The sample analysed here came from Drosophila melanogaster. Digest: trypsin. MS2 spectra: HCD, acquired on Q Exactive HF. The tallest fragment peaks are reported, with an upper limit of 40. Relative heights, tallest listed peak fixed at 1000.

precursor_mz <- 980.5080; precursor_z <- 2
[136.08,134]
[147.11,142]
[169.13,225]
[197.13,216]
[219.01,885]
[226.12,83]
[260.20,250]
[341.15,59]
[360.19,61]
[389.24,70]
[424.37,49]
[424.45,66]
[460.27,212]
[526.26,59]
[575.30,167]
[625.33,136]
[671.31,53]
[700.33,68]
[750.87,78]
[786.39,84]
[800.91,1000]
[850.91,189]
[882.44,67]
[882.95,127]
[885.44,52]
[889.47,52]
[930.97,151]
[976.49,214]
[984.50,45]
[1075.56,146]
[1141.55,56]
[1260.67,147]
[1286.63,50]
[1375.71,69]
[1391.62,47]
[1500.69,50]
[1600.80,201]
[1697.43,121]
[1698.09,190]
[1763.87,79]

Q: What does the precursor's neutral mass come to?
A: Multiplying (m/z − 1.00728) by 2 gives a neutral mass of 1959.001 Da.

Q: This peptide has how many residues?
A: 17 residues in total.

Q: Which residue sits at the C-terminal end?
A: Lysine, i.e. K.

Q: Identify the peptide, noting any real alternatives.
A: VPYPQDK(cam)VSSQVDAEIK
P(correct): 90%

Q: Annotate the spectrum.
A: y1+ = 147.11, y2+ = 260.20, y3+ = 389.24, y4+ = 460.27, y5+ = 575.30, y8+ = 889.47, y9+ = 976.49, y10+ = 1075.56, y11+ = 1260.67, y12+ = 1375.71, y14+ = 1600.80, y14++ = 800.91, y15+ = 1763.87, y15++ = 882.44, y16++ = 930.97, b2+ = 197.13, b3+ = 360.19, b6+ = 700.33, b7+ = 885.44, b8+ = 984.50, b11+ = 1286.63, b13++ = 750.87, b14++ = 786.39, b15++ = 850.91, b10-NH3+ = 1141.55, a2+ = 169.13, int. PQ = 226.12, int. PQD = 341.15, int. PQDK(cam) = 526.26, int. PQDK(cam)V = 625.33, imm Y = 136.08, y15++ isotope = 882.95

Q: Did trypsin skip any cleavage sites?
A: No, none.

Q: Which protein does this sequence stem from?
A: ATP synthase subunit d, mitochondrial (ATPsynD, Q24251), residues 79 to 95.